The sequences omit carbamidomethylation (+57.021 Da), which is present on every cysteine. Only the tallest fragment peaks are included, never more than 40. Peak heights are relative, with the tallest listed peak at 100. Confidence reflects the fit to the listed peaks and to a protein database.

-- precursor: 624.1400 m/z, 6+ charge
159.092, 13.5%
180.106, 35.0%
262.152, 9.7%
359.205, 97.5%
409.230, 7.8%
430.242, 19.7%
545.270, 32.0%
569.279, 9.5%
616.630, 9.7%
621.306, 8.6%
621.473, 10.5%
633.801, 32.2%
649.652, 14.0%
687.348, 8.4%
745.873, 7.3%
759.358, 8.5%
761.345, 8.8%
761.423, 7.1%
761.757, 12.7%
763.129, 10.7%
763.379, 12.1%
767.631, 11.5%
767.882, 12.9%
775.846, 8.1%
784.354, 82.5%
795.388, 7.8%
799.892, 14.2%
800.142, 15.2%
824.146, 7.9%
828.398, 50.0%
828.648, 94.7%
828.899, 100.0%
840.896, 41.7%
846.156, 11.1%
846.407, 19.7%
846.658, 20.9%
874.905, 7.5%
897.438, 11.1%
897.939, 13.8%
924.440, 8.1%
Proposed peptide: QRLEHLCEAEWDLLVVDEAHHLVWSEDAPSR (0.90)
Monoisotopic mass: 3738.7849 Da; Precursor mass error: +3.1 ppm; Share of listed intensity explained: 54%; Backbone bonds with an ion: 13 of 30; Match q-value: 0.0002; Protein: RNA polymerase-associated protein RapA (rapA, P60241); Residues whose order the peaks leave open: Q1-A9, D17-W24, S25-E26, S30-R31
Fragment matches:
* 359.205 = y3
* 784.354 = b12²⁺
* 840.896 = b13²⁺
* 180.106 = y3²⁺
* 633.801 = b10²⁺
* 545.270 = y5
* 430.242 = y4
* 649.652 = y17³⁺
* 897.939 = b14²⁺ isotope
* 159.092 = imm W
* 763.379 = y20³⁺
* 897.438 = b14²⁺
* 621.473 = parent-NH3⁶⁺ isotope
* 616.630 = y16³⁺
* 262.152 = y2
* 569.279 = b9²⁺
* 761.345 = y7
* 621.306 = parent-NH3⁶⁺
* 687.348 = y18³⁺
* 775.846 = b12-NH3²⁺
* 924.440 = y16²⁺
* 874.905 = y15²⁺

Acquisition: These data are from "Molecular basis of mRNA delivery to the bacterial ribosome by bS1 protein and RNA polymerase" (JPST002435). The sample derives from Escherichia coli. Sample details: fraction: peptide SEC fraction 6. Proteolytic enzyme: trypsin. Run on Orbitrap Fusion Lumos, fragmented with HCD.